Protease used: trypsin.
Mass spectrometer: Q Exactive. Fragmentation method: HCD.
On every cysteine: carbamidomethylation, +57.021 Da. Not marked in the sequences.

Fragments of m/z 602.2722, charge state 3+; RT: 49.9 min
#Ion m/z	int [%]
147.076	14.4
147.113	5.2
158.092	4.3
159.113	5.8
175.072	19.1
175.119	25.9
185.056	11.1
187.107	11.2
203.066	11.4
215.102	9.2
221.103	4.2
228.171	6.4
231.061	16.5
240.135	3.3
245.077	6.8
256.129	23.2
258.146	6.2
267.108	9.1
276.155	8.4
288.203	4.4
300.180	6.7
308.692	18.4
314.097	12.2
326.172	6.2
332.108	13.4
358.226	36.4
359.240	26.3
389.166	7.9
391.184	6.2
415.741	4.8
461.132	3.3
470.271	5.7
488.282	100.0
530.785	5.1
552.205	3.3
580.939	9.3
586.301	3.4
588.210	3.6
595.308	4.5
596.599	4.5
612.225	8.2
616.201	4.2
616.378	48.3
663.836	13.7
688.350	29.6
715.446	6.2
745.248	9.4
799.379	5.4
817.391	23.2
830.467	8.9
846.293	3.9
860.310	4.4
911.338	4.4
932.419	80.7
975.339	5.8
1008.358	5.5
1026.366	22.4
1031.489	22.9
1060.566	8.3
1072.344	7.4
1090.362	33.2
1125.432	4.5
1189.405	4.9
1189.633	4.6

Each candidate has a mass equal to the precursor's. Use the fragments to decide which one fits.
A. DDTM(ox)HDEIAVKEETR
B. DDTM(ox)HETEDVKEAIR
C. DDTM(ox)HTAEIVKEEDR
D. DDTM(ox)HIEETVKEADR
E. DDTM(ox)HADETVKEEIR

The peptide is DDTM(ox)HETEDVKEAIR (B). How many b and y ions does each candidate match? 6 for A, 21 for B, 6 for C, 6 for D and 7 for E.

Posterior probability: 99%
Peaks accounted for:
y4	488.282
y5	616.378
y6 2+	358.226
b9	1090.362
y3	359.240
y1	175.119
b9-CH4SO	1026.366
y5 2+	308.692
b2	231.061
y11 2+	663.836
b3	332.108
b3-H2O	314.097
a2	203.066
int DV-CO	187.107
b6	745.248
precursor-CH4SO 3+	580.939
int DV	215.102
int HE	267.108
y7	830.467
y9	1060.566
b9-H2O	1072.344
int ED	245.077
y5-NH3 2+	300.180
int VK	228.171
int KE	258.146
y6	715.446
b8	975.339
y4-H2O	470.271
y9 2+	530.785
y7 2+	415.741
b10-CH4SO	1125.432
precursor-NH3 3+	596.599
y10 2+	595.308
b8-CH4SO	911.338
y2	288.203
y1-NH3	158.092
b5	616.201
b7	846.293
a5	588.210
y10-H2O 2+	586.301
int KE-H2O	240.135
b5-CH4SO	552.205
b4-H2O	461.132